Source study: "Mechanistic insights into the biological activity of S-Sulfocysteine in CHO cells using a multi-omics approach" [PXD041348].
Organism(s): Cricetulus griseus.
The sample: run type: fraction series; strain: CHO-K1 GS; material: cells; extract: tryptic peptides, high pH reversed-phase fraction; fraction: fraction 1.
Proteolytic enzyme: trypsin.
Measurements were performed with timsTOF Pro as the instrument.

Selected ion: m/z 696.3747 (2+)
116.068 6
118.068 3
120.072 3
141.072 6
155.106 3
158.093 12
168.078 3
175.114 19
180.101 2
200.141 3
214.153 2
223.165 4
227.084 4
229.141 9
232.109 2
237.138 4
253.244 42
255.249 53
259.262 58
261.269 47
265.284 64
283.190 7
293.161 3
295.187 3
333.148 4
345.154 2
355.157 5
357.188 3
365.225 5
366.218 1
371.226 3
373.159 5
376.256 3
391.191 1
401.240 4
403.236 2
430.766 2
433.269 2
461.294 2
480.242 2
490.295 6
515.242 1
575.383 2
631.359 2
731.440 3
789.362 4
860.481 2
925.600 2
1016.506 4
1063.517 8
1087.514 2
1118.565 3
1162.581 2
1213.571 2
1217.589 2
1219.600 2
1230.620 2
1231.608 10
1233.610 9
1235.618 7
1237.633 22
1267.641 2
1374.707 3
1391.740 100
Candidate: [+304.2071]-ANLQEEEVR
Probability correct: 0.85
Modifications: a TMTpro tag on the N-terminus | Molecular formula: C52[13C]7H99N15[15N]2O21 | Monoisotopic mass: 1390.7377 Da | Precursor error: -2.0 ppm | Share of listed intensity explained: 23% | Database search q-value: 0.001 | From protein: RNA binding protein gene with multiple splicing (Rbpms, A0A8C2LG43) | Organism: Cricetulus griseus | Observed mass: 1390.735 Da | Termini: one end was not made by the enzyme | Stretches of unproven order: L3-Q4, V8-R9
Peak labels: 158.093 [y(1)-NH3], 376.256 [b(1)], 403.236 [y(3)], 490.295 [b(2)], 515.242 [y(4)-NH3], 575.383 [a(3)], 731.440 [b(4)], 860.481 [b(5)], 1016.506 [y(8)], 1118.565 [b(7)], 1391.740 [prec]